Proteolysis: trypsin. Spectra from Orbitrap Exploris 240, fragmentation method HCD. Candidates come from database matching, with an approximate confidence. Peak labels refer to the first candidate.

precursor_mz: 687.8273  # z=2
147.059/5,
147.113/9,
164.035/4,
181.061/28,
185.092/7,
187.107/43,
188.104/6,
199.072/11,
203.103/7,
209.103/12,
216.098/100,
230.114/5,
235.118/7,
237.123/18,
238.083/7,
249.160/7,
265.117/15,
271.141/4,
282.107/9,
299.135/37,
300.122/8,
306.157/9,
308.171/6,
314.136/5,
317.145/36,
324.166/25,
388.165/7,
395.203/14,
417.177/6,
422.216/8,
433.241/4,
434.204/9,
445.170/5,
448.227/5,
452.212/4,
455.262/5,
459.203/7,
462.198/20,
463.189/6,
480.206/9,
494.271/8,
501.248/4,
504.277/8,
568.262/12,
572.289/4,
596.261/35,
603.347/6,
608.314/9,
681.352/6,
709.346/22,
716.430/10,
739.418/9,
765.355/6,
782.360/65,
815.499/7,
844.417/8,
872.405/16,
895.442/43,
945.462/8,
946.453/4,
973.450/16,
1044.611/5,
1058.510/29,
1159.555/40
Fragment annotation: y2+ (187.11), a2+ (188.10), b2-NH3+ (199.07), int(AH) (209.10), b2+ (216.10), int(QT) (230.11), int(HP) (235.12), int(TY-CO) (237.12), int(TY) (265.12), b3-H2O+ (299.14), y3-H2O+ (306.16), int(VAH) (308.17), b3+ (317.15), y3+ (324.17), int(C(pam)NV) (388.17), y4+ (395.20), int(NVAH) (422.22), y8++ (448.23), a4+ (452.21), int(C(pam)NVA) (459.20), b4-H2O+ (462.20), b4+ (480.21), y5+ (494.27), int(IC(pam)NV) (501.25), y6+ (608.31), y7+ (782.36), y8+ (895.44), y9+ (1058.51), y10+ (1159.56)
Likeliest peptide: SQTYIC(pam)NVAHPA 99%
Modifications: propionamide on C6; Molecular formula: C59H91N17O19S; Theoretical neutral mass: 1373.6398 Da; Share of listed intensity explained: 65%; Bond coverage: 9 of 11; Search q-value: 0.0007; Specificity: one end was not made by the enzyme